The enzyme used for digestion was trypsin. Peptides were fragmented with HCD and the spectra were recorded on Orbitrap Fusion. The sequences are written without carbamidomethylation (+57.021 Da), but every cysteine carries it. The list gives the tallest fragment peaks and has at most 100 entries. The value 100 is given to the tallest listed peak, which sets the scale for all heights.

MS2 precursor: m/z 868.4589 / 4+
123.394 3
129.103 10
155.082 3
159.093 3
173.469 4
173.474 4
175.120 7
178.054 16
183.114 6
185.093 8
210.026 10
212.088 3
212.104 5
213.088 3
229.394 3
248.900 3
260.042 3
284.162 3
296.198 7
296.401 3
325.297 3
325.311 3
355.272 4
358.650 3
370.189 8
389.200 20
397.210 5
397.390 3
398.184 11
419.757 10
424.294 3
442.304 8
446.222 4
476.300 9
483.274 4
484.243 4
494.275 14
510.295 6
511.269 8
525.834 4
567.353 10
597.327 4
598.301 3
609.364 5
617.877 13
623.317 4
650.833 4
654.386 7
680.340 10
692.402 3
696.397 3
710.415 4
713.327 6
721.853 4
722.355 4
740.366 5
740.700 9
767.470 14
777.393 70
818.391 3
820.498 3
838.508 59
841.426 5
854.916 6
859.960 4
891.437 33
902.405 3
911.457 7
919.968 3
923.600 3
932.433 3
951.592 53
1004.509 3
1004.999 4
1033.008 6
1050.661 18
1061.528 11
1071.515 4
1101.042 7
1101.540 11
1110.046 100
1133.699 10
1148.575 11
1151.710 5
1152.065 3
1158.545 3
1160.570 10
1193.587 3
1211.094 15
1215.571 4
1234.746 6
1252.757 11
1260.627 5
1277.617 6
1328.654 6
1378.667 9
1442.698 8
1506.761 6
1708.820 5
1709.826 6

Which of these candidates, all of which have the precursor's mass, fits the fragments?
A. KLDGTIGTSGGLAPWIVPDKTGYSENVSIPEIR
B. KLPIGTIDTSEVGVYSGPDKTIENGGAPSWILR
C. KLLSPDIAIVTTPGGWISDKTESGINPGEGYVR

It is C, KLLSPDIAIVTTPGGWISDKTESGINPGEGYVR. Tally of matched b and y ions: 1 for A, 3 for B and 33 for C.

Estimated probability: 99%
What each peak is:
y21++: 1110.046
y7: 777.393
b8: 838.508
b9: 951.592
y8: 891.437
y7++: 389.200
b10: 1050.661
y23++: 1211.094
b7: 767.470
y4: 494.275
b12-H2O++: 617.877
PGGW internal: 398.184
y21-NH3++: 1101.540
b12: 1252.757
y11: 1148.575
y22++: 1160.570
y6: 680.340
b11-H2O++: 567.353
b11-H2O: 1133.699
b8++: 419.757
y13: 1378.667
y21+++ M+1: 740.700
b9++: 476.300
SP internal: 185.093
PGGWI internal: 511.269
b4: 442.304
y21-H2O++: 1101.042
y17++: 911.457
y1: 175.120
b6: 654.386
y12: 1277.617
y16++: 854.916
y19++: 1033.008
y16 M+1: 1709.826
PDIAI internal: 510.295
y14: 1506.761
b12-H2O: 1234.746
y24++: 1260.627
y21+++: 740.366
b11: 1151.710
y16: 1708.820
PDIA internal: 397.210
PDIAIV internal: 609.364
NP internal: 212.104
y8++: 446.222
b10++: 525.834
y5: 623.317
b3: 355.272
b4-H2O: 424.294
b8-H2O: 820.498
imm(W): 159.093
PD internal: 213.088
PGGWIS internal: 598.301
y22-NH3++: 1152.065
a9: 923.600
PG internal: 155.082